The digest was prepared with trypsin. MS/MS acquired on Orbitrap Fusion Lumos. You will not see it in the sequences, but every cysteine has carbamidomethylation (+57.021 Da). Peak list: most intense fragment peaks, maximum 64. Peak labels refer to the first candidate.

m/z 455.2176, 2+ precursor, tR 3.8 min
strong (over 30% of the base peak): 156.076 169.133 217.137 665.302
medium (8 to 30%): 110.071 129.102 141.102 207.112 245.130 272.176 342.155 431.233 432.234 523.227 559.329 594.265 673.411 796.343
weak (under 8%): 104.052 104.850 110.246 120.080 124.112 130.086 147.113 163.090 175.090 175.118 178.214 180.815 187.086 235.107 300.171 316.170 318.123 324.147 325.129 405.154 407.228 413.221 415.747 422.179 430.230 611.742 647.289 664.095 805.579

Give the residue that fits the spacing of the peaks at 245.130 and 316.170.
Delta = 71.040; match: alanine (A) (residue mass 71.037).

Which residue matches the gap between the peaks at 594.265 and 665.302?
That is a gap of 71.037, so it matches alanine (A) (residue mass 71.037).

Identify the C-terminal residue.
Arginine (R)

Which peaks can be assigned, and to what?
665.302 -> y6, 217.137 -> a2, 594.265 -> y5, 796.343 -> y7, 523.227 -> y4, 245.130 -> b2, 175.118 -> y1, 318.123 -> y2-NH3, 647.289 -> y6-H2O, 422.179 -> y3, 324.147 -> y6-H2O²⁺, 104.052 -> imm. M, 405.154 -> y3-NH3, 316.170 -> b3

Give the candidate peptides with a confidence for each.
LMAATSCR (99%)

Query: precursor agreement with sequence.
Theory gives m/z 455.2177; the error is then -0.2 ppm.

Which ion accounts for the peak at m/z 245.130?
m/z 245.130 = b2; the first 2 residues (LM), charge 1+.

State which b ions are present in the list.
b2 and b3.

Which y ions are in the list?
y1, y3, y4, y5, y6 and y7.